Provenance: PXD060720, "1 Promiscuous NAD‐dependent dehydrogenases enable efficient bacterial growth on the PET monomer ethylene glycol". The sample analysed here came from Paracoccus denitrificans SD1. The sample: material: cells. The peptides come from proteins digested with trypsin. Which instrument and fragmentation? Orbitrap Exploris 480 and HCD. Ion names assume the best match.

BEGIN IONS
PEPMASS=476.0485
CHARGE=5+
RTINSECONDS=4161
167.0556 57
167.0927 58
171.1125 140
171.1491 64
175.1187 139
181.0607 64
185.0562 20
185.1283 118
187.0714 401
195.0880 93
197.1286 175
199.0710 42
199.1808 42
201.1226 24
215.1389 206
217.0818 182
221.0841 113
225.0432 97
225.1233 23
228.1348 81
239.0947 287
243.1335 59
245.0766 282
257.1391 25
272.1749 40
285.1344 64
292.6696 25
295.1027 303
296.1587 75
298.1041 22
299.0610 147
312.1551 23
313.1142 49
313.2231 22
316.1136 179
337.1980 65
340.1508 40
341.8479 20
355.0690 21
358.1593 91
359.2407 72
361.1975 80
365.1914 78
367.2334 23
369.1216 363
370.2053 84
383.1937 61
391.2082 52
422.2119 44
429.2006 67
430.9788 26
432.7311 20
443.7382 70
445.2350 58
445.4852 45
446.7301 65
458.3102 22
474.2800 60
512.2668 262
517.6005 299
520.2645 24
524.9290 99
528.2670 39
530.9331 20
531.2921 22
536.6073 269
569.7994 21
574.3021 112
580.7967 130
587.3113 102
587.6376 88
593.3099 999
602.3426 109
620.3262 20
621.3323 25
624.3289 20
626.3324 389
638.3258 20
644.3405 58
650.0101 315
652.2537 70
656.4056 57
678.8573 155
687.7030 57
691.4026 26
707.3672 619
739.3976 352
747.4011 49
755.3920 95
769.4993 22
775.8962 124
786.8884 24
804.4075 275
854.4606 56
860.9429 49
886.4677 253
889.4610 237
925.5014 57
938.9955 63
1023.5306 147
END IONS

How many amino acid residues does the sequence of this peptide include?
It contains 21 residues.

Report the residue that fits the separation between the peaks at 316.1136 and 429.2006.
Between the peaks lies a gap of 113.0870, matching leucine or isoleucine (L/I), for which the residue mass is 113.0841.

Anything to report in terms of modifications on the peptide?
No, none to report.

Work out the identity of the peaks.
y1: 175.12
y2: 361.20
y3: 474.28
y4: 602.34
y5: 739.40
y5²⁺: 370.21
y6: 886.47
y6²⁺: 443.74
y6³⁺: 296.16
y7: 1023.53
y7²⁺: 512.27
y7³⁺: 341.85
y8²⁺: 580.80
y10²⁺: 678.86
y11²⁺: 707.37
y12²⁺: 775.90
y12³⁺: 517.60
y13²⁺: 804.41
y13³⁺: 536.61
y14²⁺: 860.94
y14³⁺: 574.30
y15²⁺: 889.46
y15³⁺: 593.31
y16²⁺: 939.00
y16³⁺: 626.33
y17³⁺: 650.01
y18³⁺: 687.70
b2: 187.07
b3: 316.11
b4: 429.20
b3-H2O: 298.10
internal-GH-CO: 167.09
internal-AV: 171.11
internal-LA: 185.13
internal-GH: 195.09
internal-PV: 197.13
internal-EL-CO: 215.14
internal-DE-CO: 217.08
internal-EL-H2O: 225.12
internal-AVG: 228.13
internal-EL: 243.13
internal-DE: 245.08
internal-HF-CO: 257.14
internal-HF: 285.13
internal-DEL-H2O: 340.15
internal-DEL: 358.16
internal-GLGH: 365.19
internal-HGPV: 391.21

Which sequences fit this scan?
* ADELAVGLGHGPVHHFHQLWR (prob. 99%)

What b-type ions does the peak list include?
b2, b3 and b4.

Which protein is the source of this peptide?
hydroxymethylpyrimidine kinase (Pden_0042, A1AY15), residues 262 to 282.